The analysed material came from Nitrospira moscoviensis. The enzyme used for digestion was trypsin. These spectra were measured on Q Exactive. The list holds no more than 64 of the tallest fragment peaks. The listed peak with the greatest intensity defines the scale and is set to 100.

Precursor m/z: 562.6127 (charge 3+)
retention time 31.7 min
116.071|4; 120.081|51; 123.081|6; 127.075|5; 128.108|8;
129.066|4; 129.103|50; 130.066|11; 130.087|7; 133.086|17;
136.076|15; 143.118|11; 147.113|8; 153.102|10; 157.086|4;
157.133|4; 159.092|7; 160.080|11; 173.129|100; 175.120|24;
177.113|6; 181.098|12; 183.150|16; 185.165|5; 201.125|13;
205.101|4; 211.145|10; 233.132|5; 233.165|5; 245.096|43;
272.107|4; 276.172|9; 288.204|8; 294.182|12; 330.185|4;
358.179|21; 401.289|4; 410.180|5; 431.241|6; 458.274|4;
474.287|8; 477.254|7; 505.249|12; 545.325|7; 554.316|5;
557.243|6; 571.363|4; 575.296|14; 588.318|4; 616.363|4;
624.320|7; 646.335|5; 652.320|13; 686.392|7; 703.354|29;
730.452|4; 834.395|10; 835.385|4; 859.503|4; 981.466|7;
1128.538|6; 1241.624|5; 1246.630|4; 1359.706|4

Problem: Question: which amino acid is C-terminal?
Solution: K, lysine.

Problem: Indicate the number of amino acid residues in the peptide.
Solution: Length: 15 residues.

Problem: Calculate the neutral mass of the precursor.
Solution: That works out to 1684.816 Da: (m/z − 1.00728) × 3.

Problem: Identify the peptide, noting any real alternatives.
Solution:
  SIPM(ox)LFFMGAGSHFK 0.99

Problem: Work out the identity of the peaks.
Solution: 147.113: y1 +K; 294.182: y2 +F; 431.241: y3 +H; 575.296: y5 +GS; 646.335: y6 +A; 703.354: y7 +G; 834.395: y8 +M; 981.466: y9 +F; 1128.538: y10 +F; 1241.624: y11 +L; 201.125: b2 +SI; 129.103: y1-H2O; 130.087: y1-NH3; 276.172: y2-H2O; 173.129: a2; 358.179: internal-IPM(ox); 505.249: internal-PM(ox)LF; 652.320: internal-PM(ox)LFF; 120.081: imm(F)

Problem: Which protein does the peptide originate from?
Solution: Urate oxidase N-terminal domain-containing protein (NITMOv2_4065, A0A0K2GHX6), residues 181 to 195.

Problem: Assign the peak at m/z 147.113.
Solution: Ion y1 is the peak at m/z 147.113: the last residue (K), charge 1+.

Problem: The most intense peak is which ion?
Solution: Ion: a2. m/z: 173.129. Corresponds to the first 2 residues (SI), charge 1+, minus CO.

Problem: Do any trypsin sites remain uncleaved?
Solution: None present.